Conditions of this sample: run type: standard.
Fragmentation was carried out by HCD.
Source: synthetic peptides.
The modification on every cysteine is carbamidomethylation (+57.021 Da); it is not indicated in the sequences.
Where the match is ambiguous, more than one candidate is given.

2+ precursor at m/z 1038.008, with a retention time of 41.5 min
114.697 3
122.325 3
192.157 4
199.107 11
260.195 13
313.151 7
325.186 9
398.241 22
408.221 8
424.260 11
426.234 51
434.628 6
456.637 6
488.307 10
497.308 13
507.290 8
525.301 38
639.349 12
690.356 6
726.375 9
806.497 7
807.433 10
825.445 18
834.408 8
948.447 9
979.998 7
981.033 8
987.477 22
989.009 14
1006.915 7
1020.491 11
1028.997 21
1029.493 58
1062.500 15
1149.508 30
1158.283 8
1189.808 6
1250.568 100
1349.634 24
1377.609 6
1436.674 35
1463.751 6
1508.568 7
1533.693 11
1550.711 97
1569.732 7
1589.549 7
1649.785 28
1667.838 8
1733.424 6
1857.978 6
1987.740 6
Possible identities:
1) TPNLVNSVTSNNCADDILK (very strong)
Elemental formula: C85H143N25O33S | Cleavages seen: 14 of 18 | Residues the ladder does not order: C13-D15, D16-I17, L18-K19
What each peak is: 260.195 y2 | 488.307 y4 | 834.408 y7 | 948.447 y8 | 1062.500 y9 | 1149.508 y10 | 1250.568 y11 | 1349.634 y12 | 1436.674 y13 | 1550.711 y14 | 1649.785 y15 | 987.477 y18++ | 199.107 b2 | 313.151 b3 | 426.234 b4 | 525.301 b5 | 639.349 b6 | 726.375 b7 | 825.445 b8 | 1533.693 y14-NH3 | 408.221 b4-H2O | 507.290 b5-H2O | 807.433 b8-H2O | 398.241 a4 | 497.308 a5 | 1028.997 p-H2O++ | 1029.493 p-NH3++ | 325.186 int(PNL)